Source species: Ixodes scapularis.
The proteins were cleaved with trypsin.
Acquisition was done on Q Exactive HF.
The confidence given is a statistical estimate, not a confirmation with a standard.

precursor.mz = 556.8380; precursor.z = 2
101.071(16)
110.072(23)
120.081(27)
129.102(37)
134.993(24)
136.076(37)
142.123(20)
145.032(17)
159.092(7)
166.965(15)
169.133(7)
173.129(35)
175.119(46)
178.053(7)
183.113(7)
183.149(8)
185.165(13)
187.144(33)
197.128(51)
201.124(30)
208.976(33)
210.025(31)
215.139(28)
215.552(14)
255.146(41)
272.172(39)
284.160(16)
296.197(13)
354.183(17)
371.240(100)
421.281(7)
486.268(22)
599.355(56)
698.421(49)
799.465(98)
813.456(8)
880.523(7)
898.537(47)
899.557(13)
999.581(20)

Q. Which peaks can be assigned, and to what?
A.
| m/z | ion |
|---|---|
| 175.119 | y1 |
| 272.172 | y2 |
| 371.240 | y3 |
| 486.268 | y4 |
| 599.355 | y5 |
| 698.421 | y6 |
| 799.465 | y7 |
| 898.537 | y8 |
| 999.581 | y9 |
| 215.139 | b2 |
| 255.146 | y2-NH3 |
| 880.523 | y8-H2O |
| 197.128 | b2-H2O |
| 296.197 | b3-H2O |
| 187.144 | a2 |
| 173.129 | int. TV-CO |
| 183.113 | int. TV-H2O |
| 201.124 | int. TV |

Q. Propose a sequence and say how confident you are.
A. ITVTVLDVPR (99%)